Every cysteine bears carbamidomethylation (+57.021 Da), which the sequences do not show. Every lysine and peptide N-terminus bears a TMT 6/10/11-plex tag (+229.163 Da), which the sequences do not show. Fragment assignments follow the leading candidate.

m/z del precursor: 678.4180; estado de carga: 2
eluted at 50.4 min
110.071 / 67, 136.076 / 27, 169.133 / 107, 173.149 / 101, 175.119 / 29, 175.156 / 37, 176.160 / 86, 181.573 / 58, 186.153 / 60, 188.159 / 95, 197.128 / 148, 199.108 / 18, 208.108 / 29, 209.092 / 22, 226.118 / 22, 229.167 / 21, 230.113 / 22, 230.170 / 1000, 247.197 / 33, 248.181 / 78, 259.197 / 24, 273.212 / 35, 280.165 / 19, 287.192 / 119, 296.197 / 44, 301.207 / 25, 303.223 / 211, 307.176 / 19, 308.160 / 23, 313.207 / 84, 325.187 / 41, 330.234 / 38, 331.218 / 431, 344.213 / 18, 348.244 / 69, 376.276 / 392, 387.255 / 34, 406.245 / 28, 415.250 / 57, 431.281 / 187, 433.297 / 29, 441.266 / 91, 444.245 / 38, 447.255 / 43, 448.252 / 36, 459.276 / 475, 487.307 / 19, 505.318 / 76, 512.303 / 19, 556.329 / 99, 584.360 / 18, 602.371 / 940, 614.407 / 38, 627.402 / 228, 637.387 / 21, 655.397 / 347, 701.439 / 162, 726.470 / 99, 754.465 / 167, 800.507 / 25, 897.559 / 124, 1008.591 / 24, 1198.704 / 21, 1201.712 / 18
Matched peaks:
- 376.28: y1+ +K
- 505.32: y2+ +E
- 602.37: y3+ +P
- 701.44: y4+ +V
- 800.51: y5+ +V
- 897.56: y6+ +P
- 331.22: b1+ +T
- 459.28: b2+ +Q
- 556.33: b3+ +P
- 655.40: b4+ +V
- 754.47: b5+ +V
- 487.31: y2-H2O+
- 584.36: y3-H2O+
- 1008.59: y7-NH3+
- 441.27: b2-H2O+
- 637.39: b4-H2O+
- 303.22: a1+
- 431.28: a2+
- 627.40: a4+
- 726.47: a5+
- 169.13: PV-CO internal
- 197.13: PV internal
- 226.12: QP internal
- 296.20: PVV internal
- 325.19: QPV internal
- 230.17: cleaved tag
Proposed peptide: TQPVVPEK
Probability correct: 0.99
Other candidates: nothing close
PTMs: only the fixed ones
Calculated mass: 1354.8226 Da
Precursor error: -0.8 ppm
Explained intensity: 77%
Bonds covered: 7 of 7
Source protein: WASH complex subunit 2 (Washc2, Q6PGL7)
Location: 889-896
Taxon: Mus musculus
Observed mass: 1354.821 Da

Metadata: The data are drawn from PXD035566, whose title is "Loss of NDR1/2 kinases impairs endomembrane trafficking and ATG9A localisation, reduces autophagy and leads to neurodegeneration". The origin of the sample is Mus musculus. Conditions of this sample: strain: C57BL/6J background; material: hippocampus; time: postnatal day 20; extract: total proteome (phospho-enrichment flow-through), high-pH reversed-phase fraction; tmt mix: 5 control and 5 Ndr1/2 double knockout hippocampi; fraction: high-pH fraction 4. Protein digestion was performed with trypsin. Acquisition details: instrument Orbitrap Eclipse, fragmentation HCD.